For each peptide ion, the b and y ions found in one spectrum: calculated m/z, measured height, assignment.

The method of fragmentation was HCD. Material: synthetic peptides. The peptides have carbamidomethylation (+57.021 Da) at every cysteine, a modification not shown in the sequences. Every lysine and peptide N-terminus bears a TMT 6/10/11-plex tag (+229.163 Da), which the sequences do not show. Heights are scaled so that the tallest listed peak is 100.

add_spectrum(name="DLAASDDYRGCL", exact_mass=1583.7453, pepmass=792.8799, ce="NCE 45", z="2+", mz_values=np.array([132.102, 292.133, 345.197, 349.154, 392.176, 458.281, 505.255, 529.318, 600.355, 668.318, 687.387, 783.345, 802.414, 898.372, 917.441, 985.404, 1056.442, 1127.479, 1240.563]), intensity_values=np.array([2, 10, 100, 2, 4, 37, 4, 41, 16, 42, 4, 9, 11, 1, 19, 1, 1, 5, 3]), ion=["y1", "y2", "b1", "y3", "y6++", "b2", "y4", "b3", "b4", "y5", "b5", "y6", "b6", "y7", "b7", "y8", "y9", "y10", "y11"])

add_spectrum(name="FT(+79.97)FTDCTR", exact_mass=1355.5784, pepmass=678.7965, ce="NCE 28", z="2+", mz_values=np.array([175.119, 276.167, 377.239, 436.197, 551.224, 558.253, 652.272, 799.340, 921.396]), intensity_values=np.array([25, 6, 27, 95, 10, 28, 19, 100, 21]), ion=["y1", "y2", "b1", "y3", "y4", "b2", "y5", "y6", "b5"])

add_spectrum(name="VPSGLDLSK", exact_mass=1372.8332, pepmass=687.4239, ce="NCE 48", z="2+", mz_values=np.array([329.239, 376.276, 426.291, 463.308, 513.323, 570.345, 576.392, 683.429, 691.419, 798.456, 804.503, 861.524, 948.556, 1045.609]), intensity_values=np.array([100, 52, 4, 56, 5, 6, 44, 2, 14, 9, 2, 5, 7, 7]), ion=["b1", "y1", "b2", "y2", "b3", "b4", "y3", "b5", "y4", "b6", "y5", "y6", "y7", "y8"])